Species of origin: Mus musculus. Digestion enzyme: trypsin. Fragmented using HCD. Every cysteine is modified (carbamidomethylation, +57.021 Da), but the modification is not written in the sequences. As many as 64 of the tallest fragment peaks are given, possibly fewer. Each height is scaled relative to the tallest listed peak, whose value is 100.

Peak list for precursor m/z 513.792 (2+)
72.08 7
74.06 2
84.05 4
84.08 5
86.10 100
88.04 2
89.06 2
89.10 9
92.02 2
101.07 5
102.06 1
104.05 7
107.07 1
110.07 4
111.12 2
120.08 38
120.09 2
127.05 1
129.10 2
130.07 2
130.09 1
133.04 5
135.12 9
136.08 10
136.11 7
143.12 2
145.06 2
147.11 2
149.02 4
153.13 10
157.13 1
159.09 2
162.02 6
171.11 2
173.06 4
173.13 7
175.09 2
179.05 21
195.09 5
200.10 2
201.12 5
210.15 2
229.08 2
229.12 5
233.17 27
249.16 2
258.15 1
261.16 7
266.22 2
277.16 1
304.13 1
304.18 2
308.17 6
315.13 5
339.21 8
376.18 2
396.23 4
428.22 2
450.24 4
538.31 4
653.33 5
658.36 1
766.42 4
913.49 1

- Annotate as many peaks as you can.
  153.13 = y1, 339.21 = y2, 538.31 = y4, 653.33 = y5, 766.42 = y6, 913.49 = y7, 261.16 = b2, 135.12 = y1-H2O, 136.11 = y1-NH3, 450.24 = y3-NH3, 233.17 = a2, 200.10 = int. AQ, 201.12 = int. ID-CO, 229.12 = int. ID, 315.13 = int. DAQ, 376.18 = int. FID, 428.22 = int. IDAQ, 84.05 = immonium Q-NH3, 86.10 = immonium L/I, 88.04 = immonium D, 101.07 = immonium Q, 120.08 = immonium F, 159.09 = immonium W

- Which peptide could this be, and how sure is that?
  IFIDAQWK(+6)
Certainty: very high

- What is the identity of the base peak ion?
  m/z 86.10 corresponds to immonium L/I, i.e. the immonium ion of leucine or isoleucine.

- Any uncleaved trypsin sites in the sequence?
  It has none.

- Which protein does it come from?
  UDP-glucuronosyltransferase 1A7 (Ugt1a7, Q6ZQM8), residues 92 to 99.

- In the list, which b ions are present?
  b2.